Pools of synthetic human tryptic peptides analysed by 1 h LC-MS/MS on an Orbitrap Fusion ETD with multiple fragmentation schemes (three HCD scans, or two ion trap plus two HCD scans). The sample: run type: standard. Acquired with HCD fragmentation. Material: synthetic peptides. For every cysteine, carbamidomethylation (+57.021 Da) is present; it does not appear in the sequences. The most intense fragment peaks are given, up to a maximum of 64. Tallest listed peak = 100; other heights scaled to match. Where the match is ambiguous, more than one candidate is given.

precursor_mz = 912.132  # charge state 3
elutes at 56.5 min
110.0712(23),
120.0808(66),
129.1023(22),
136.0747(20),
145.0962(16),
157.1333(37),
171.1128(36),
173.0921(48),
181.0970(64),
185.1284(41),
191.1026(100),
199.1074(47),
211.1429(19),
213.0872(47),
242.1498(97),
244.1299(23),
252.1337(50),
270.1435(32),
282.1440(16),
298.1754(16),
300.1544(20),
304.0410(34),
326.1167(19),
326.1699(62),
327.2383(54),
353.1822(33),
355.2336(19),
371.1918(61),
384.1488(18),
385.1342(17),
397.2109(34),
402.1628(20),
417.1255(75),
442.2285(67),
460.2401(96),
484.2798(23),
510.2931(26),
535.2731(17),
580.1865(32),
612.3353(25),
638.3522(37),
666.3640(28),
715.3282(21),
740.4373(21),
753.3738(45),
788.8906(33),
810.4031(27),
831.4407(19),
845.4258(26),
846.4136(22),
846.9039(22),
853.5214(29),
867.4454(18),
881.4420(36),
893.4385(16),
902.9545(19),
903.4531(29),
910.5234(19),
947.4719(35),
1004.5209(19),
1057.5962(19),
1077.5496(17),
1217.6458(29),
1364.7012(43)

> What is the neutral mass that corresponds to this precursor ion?
The m/z less the proton mass (1.00728), all multiplied by 3, is 2733.374 Da.

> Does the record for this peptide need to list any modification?
No modification to report.

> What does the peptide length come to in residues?
Number of residues: 27.

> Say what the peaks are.
ion	m/z
y2	191.1026
y5	460.2401
b2	185.1284
b3	242.1498
b4	355.2336
b5	484.2798
b7	612.3353
b8	740.4373
b9	853.5214
b10	910.5234
b11	1057.5962
b12	1217.6458
b13	1364.7012
b15^2+	788.8906
b16^2+	845.4258
y2-H2O	173.0921
y3-H2O	244.1299
y5-H2O	442.2285
y8-H2O	715.3282
a2	157.1333
a4	327.2383
int. GL	171.1128
int. TP-H2O	181.0970
int. TP	199.1074
int. PD	213.0872
int. PTA-H2O	252.1337
int. PTA	270.1435
int. GLE-H2O	282.1440
int. GLE	300.1544
int. PDL	326.1699
int. AGLE	371.1918
int. PDLA	397.2109
int. QGDT	402.1628
int. PDLAL	510.2931
int. PDLALQ	638.3522
imm. F	120.0808

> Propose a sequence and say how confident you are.
LAGLEGAKLGFCFPDLALQGDTPTATA (high)

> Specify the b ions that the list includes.
b2, b3, b4, b5, b7, b8, b9, b10, b11, b12, b13, b15 and b16.

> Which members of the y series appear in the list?
y2 and y5.